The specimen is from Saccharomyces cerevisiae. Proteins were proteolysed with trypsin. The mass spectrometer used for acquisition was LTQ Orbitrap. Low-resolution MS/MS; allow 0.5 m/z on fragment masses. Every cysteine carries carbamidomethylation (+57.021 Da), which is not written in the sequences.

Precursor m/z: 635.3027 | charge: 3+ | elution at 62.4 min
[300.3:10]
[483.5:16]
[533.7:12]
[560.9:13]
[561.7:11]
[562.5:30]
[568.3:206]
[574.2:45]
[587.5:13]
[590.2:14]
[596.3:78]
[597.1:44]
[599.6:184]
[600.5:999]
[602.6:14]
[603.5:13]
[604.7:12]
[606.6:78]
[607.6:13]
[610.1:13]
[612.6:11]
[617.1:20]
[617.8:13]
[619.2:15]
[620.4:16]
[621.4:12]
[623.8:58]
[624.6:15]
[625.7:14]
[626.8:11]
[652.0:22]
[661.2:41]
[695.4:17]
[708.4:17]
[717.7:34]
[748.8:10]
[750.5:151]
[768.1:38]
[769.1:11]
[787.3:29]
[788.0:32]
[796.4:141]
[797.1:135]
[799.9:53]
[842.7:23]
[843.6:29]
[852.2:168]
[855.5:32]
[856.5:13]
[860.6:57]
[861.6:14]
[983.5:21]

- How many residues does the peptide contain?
  Number of residues: 17.

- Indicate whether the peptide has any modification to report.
  No, none.

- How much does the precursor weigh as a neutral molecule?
  Subtract 1.00728 from the m/z and multiply the result by 3: 1902.886 Da.

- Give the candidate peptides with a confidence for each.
  SPQGTIEAHQFSNSSWK
How sure: 99%

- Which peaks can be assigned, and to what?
  y15-H2O³⁺ or y15-NH3³⁺ 568.3
y15³⁺ 574.2
y10²⁺ 596.3
y16-H2O³⁺ 600.5
y16³⁺ 606.6
y13²⁺ 768.1
y14²⁺ 796.4
y7 855.5
y7+i 856.5
y15²⁺ 860.6
y8 983.5